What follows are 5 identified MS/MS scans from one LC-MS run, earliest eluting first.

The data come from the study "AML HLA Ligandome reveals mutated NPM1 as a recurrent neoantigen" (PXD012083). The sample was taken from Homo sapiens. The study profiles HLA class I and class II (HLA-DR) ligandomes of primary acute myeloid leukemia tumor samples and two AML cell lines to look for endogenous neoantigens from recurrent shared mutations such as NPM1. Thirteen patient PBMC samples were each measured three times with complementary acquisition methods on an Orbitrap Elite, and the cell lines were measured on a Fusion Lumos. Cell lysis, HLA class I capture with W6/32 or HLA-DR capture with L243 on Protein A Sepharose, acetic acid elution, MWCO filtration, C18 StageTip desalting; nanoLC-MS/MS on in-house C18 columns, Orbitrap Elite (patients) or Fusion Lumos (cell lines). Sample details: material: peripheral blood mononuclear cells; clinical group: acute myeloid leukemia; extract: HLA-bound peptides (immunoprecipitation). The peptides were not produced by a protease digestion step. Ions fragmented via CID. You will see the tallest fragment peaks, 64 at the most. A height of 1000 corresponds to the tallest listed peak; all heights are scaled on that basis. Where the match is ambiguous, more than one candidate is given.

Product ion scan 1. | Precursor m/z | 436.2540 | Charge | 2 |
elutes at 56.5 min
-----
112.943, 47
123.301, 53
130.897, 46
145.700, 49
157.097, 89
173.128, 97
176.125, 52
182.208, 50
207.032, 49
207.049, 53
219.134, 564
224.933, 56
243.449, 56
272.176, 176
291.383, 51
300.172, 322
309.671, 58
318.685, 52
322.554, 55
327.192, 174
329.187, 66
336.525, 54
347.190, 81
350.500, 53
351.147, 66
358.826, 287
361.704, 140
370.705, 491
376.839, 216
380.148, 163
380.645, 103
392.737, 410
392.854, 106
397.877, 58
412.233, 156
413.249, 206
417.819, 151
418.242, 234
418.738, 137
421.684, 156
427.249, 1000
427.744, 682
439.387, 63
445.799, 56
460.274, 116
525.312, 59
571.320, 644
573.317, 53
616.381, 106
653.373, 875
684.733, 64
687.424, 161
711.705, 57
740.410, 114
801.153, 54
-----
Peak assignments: 157.097 (a2), 219.134 (y2), 327.192 (b6^2), 329.187 (y3-H2O), 347.190 (y3), 361.704 (b7-H2O^2), 370.705 (b7^2), 392.737 (y7^2), 412.233 (b4), 427.249 (precursor-H2O^2), 427.744 (precursor-NH3^2), 460.274 (y4), 525.312 (b5), 616.381 (y5), 653.373 (b6), 687.424 (y6), 740.410 (b7)
Best match: SPARLQSL
P(correct): 0.98
Alternatives: none found
Mods: none
Share of listed intensity explained: 55%
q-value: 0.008

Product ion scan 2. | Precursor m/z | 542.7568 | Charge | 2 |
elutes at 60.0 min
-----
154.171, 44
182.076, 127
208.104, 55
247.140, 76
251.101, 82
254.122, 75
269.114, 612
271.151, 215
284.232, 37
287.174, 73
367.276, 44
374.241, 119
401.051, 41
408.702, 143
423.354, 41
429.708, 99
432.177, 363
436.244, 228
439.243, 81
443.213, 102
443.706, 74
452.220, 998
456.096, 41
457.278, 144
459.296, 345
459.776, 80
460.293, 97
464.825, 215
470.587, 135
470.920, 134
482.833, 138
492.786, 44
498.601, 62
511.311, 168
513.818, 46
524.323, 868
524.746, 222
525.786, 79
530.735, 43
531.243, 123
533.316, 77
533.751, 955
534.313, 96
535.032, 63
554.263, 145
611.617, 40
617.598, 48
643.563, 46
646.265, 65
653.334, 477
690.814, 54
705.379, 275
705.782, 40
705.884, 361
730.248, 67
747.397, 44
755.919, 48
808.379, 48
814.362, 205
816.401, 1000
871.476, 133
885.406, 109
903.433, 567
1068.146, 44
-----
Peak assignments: 251.101 (y2-H2O), 254.122 (b2-NH3), 269.114 (y2), 271.151 (b2), 408.702 (b7^2), 432.177 (y3), 439.243 (b4), 443.213 (b8-H2O^2), 443.706 (b8-NH3^2), 452.220 (b8^2), 531.243 (y4), 533.751 (precursor-H2O^2), 554.263 (b5), 646.265 (y5), 653.334 (b6), 814.362 (y7), 816.401 (b7), 903.433 (b8)
Best match: NRPADVYSY
P(correct): 0.99
Alternatives: none found
Mods: none
Share of listed intensity explained: 54%
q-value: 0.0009

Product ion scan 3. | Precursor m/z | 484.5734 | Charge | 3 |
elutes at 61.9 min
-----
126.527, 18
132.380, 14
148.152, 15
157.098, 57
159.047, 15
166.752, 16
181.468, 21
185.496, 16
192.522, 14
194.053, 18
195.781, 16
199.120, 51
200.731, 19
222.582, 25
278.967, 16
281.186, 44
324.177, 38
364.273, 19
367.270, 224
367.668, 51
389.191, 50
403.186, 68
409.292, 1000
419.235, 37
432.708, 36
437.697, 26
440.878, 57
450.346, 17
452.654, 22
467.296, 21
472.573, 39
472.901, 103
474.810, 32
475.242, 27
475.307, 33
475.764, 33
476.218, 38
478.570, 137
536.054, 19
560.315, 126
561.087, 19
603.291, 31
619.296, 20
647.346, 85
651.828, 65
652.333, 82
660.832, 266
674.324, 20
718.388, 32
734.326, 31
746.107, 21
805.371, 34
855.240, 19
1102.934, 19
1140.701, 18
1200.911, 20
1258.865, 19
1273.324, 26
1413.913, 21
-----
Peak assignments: 324.177 (y6^2), 367.668 (b6^2), 403.186 (b7^2), 437.697 (b8-H2O^2), 478.570 (precursor-H2O^3), 560.315 (y5), 603.291 (int PRYAD), 619.296 (b5), 647.346 (y6), 651.828 (y12-H2O^2), 652.333 (y12-H2O^2 isotope), 660.832 (y12^2), 674.324 (int PRYADA), 718.388 (y7), 734.326 (b6), 805.371 (b7)
Best match: MPRYADASGRNTL
P(correct): 0.90
Alternatives: none found
Mods: none
Share of listed intensity explained: 32%
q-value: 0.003

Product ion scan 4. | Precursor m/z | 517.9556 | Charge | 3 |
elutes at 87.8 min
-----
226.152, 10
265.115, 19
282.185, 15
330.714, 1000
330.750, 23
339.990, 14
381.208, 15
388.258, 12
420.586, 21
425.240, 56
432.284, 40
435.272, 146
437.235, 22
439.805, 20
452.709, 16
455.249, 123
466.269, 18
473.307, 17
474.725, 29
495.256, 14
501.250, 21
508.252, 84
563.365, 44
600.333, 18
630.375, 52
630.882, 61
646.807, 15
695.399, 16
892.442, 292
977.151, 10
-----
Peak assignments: 265.115 (a2), 282.185 (y4^2), 330.714 (y5^2), 420.586 (y11^3), 435.272 (y3), 466.269 (y8^2), 495.256 (b9^2), 563.365 (y4), 630.375 (y11^2), 630.882 (y11^2 isotope), 892.442 (b8)
Best match: YESLKGVDPKFLR
P(correct): 0.90
Alternatives: none found
Mods: none
Share of listed intensity explained: 75%
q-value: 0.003

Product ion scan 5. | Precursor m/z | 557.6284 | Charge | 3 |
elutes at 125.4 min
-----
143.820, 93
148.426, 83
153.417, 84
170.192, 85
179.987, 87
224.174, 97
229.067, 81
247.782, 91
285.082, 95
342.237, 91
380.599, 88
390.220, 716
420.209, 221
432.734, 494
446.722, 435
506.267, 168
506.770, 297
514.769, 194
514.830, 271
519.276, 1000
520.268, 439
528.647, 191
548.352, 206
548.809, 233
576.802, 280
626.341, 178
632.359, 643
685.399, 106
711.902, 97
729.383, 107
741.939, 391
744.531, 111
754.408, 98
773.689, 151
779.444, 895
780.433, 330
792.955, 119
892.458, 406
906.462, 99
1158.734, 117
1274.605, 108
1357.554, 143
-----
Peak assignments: 390.220 (y7^2), 420.209 (y4), 446.722 (b8^2), 519.276 (y5), 520.268 (b9^2), 576.802 (b10^2), 626.341 (b11^2), 632.359 (y6), 754.408 (y14^2), 779.444 (y7), 892.458 (b8)
Best match: YSGRDSLIFLVDASK
P(correct): 0.90
Alternatives: none found
Mods: none
Share of listed intensity explained: 52%
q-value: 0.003